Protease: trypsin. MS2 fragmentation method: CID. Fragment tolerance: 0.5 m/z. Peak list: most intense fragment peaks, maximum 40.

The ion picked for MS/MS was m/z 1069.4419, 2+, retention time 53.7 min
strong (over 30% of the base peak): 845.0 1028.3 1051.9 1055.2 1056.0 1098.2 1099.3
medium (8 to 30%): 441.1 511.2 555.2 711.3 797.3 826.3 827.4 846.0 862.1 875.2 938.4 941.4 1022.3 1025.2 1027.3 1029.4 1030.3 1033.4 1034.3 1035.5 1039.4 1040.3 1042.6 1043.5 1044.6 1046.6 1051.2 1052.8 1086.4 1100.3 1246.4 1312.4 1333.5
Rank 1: DFANNENSFASDN[Deamidated]GVGMGYK (confidence 98%)
Bond coverage: 9 of 19 | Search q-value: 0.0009 | Measured neutral mass: 2136.869 Da
Marked peaks:
555.2,y5
711.3,y7
826.3,y8
941.4,y9
1028.3,y10
1099.3,y11
1246.4,y12
1333.5,y13
938.4,y18++
1039.4,b9
1312.4,b12
875.2,b8-NH3
1022.3,b9-NH3
1029.4,y10 13C
1100.3,y11 13C